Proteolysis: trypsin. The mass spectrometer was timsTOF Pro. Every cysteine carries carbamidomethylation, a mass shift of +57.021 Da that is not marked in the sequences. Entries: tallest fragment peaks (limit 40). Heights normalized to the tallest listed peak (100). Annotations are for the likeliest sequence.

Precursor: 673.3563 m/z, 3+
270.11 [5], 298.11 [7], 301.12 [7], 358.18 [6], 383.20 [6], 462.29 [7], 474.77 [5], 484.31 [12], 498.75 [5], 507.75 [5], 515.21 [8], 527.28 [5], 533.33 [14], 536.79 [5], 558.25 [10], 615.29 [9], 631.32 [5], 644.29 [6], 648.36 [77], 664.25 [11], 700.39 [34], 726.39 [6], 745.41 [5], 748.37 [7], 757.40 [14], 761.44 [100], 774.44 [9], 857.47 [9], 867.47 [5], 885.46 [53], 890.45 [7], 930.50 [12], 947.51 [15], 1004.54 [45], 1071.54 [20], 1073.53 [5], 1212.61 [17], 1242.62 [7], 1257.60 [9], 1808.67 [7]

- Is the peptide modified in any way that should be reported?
  The answer is no.

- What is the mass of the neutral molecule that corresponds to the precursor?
  From (m/z − 1.00728) × 3 we get 2017.047 Da.

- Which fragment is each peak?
  y4 = 462.29, y5 = 533.33, y6 = 648.36, y7 = 761.44, y8 = 947.51, y9 = 1004.54, y11++ = 631.32, b4 = 484.31, b6 = 700.39, b7 = 757.40, b8 = 885.46, b9++ = 507.75, b10 = 1071.54, b11 = 1257.60, y8-NH3 = 930.50, b8-H2O = 867.47, b9-H2O++ = 498.75, a8 = 857.47

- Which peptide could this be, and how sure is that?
  KIELTDGQEGWIDATTIK (prob. 99%)

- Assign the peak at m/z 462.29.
  That's y4 at m/z 462.29, in other words the last 4 residues (TTIK), charge 1+.

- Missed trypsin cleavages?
  1, after K1.

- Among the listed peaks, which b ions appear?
  b4, b6, b7, b8, b9, b10 and b11.

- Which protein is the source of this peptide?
  BatE-like protein (Fjoh_0723, A5FM15), residues 228 to 245.